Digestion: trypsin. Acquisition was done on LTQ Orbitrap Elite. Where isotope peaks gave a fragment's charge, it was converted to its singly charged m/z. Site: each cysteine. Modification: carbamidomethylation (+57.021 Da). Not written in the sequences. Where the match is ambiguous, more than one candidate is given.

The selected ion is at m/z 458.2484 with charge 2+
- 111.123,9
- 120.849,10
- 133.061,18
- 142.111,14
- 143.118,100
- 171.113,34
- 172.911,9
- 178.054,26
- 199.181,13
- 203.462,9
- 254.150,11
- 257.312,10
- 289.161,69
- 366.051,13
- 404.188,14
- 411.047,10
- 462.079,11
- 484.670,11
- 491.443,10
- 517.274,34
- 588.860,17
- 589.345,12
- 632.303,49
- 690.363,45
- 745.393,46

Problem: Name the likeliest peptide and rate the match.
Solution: GLLDDLRN, probability 95%

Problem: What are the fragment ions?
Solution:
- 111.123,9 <?>
- 120.849,10 <?>
- 133.061,18 <y1>
- 142.111,14 <?>
- 143.118,100 <a2>
- 171.113,34 <b2>
- 172.911,9 <?>
- 178.054,26 <?>
- 199.181,13 <?>
- 203.462,9 <?>
- 254.150,11 <?>
- 257.312,10 <?>
- 289.161,69 <y2>
- 366.051,13 <?>
- 404.188,14 <?>
- 411.047,10 <?>
- 462.079,11 <?>
- 484.670,11 <?>
- 491.443,10 <?>
- 517.274,34 <y4>
- 588.860,17 <?>
- 589.345,12 <?>
- 632.303,49 <y5>
- 690.363,45 <?>
- 745.393,46 <y6>